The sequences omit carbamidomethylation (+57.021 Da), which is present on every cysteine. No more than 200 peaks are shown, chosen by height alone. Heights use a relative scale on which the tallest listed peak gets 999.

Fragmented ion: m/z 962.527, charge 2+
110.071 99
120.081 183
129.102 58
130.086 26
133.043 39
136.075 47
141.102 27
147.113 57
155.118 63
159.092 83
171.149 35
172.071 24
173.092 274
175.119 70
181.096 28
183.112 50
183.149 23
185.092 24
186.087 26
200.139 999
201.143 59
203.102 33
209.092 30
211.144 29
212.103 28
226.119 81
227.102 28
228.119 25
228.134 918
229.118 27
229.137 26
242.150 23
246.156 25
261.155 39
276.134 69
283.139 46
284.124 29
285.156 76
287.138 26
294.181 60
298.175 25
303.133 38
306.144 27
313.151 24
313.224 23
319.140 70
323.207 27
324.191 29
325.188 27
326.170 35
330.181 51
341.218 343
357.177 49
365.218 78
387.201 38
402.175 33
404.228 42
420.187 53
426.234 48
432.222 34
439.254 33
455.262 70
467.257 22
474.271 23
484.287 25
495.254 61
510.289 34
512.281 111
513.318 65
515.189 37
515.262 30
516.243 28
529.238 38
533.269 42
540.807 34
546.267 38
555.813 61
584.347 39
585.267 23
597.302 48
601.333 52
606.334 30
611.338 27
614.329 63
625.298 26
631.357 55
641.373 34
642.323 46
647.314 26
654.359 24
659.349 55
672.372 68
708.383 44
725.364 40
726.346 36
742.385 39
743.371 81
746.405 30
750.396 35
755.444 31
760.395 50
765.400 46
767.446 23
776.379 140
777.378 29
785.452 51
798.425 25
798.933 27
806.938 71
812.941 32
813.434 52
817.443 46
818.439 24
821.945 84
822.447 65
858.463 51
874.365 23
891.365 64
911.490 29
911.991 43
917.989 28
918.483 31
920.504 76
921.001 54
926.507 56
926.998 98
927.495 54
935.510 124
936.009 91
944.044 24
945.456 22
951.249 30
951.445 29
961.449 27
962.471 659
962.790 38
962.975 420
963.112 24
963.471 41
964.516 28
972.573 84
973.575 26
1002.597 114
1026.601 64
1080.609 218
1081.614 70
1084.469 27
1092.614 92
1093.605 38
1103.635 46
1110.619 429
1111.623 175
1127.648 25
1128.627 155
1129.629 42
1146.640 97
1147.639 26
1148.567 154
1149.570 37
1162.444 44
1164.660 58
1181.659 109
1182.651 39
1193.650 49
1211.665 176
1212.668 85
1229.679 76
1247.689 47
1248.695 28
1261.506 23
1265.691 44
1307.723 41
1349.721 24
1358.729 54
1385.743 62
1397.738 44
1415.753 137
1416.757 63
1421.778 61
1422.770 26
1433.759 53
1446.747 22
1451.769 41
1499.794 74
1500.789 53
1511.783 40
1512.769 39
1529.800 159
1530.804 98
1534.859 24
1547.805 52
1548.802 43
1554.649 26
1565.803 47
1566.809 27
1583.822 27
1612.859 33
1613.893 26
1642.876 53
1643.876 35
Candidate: NILNGFTPEVLAK[Hex]AFK (high)
Share of listed intensity explained: 31%; Bonds covered: 9 of 15; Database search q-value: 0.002; Measured neutral mass: 1923.039 Da; Residues whose order the peaks leave open: N1-I2, P8-K13
Explained peaks:
ion	m/z
y1	147.113
y2	294.181
y3	365.218
y9	1164.660
y10	1265.691
y13	1583.822
b2	228.134
b3	341.218
b4	455.262
b5	512.281
b6	659.349
b7	760.395
y1-H2O	129.102
y1-NH3	130.086
y9-H2O	1146.640
y10-H2O	1247.689
y12-H2O	1451.769
b3-H2O	323.207
b3-NH3	324.191
b5-NH3	495.254
b6-NH3	642.323
b7-H2O	742.385
b7-NH3	743.371
b14-H2O	1612.859
b14-H2O^2	806.938
a2	200.139
a3	313.224
a5	484.287
a6	631.357
internal LNG	285.156
internal GFT	306.144
internal NGF	319.140
internal PEV	326.170
internal NGFT	420.187
internal LNGF	432.222
internal PEVL	439.254
internal PEVLA	510.289
Imm-F	120.081
a2 isotope	201.143
b2 isotope	229.137
y9-H2O isotope	1147.639
y10-H2O isotope	1248.695

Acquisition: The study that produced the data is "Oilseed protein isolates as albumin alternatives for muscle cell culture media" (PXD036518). Digestion: trypsin. How were the spectra acquired? On Orbitrap Exploris 480, using HCD.